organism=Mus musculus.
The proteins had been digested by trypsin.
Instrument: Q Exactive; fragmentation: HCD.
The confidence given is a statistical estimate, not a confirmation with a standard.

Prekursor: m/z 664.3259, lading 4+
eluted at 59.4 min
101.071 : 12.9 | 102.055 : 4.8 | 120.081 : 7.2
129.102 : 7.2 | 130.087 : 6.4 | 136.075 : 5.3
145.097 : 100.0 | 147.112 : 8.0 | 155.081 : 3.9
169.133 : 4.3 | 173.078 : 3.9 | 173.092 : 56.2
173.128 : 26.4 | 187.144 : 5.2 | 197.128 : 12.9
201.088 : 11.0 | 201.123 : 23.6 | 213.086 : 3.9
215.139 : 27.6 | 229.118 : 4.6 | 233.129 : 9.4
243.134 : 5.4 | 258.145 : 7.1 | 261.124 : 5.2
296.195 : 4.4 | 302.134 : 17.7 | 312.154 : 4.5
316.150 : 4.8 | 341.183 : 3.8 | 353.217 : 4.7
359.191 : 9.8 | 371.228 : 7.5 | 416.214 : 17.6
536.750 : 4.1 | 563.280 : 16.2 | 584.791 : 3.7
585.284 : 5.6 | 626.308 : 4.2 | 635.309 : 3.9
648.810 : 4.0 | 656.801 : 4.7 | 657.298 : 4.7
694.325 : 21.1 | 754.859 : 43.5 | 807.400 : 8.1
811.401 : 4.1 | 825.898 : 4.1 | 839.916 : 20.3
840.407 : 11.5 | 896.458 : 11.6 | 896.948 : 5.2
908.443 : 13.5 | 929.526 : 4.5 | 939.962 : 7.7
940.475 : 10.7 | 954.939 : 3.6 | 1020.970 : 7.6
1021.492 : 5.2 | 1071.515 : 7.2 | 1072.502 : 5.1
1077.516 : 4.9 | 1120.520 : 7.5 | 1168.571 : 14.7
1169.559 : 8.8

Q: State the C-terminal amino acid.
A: Lysine, written K.

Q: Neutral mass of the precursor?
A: 2653.274 Da, from (m/z − 1.00728) × 4.

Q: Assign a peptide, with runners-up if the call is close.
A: {"TAELSLDQFHDKTPYTIMFGPDK": 0.99}

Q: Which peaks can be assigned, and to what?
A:
y1	147.112
y3	359.191
y4	416.214
y5	563.280
y6	694.325
y7	807.400
y8	908.443
y9	1071.515
y10	1168.571
y10++	584.791
y11++	635.309
y19++	1120.520
b2	173.092
b3	302.134
y1-H2O	129.102
y1-NH3	130.087
y3-H2O	341.183
y11-H2O++	626.308
b2-H2O	155.081
b8-H2O	840.407
a2	145.097
internal LS-CO	173.128
internal TI-CO	187.144
internal TI-H2O	197.128
internal AE	201.088
internal LS	201.123
internal PD	213.086
internal TI	215.139
internal LD	229.118
internal PY-CO	233.129
internal EL	243.134
internal PY	261.124
internal SLD	316.150
Q immonium	101.071
E immonium	102.055
F immonium	120.081
Y immonium	136.075

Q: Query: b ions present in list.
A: b2 and b3.

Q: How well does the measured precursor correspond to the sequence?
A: Calculation gives m/z 664.3256, hence an error of +0.4 ppm.

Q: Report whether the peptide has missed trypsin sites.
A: Cleavage did not occur after K12; the total is 1.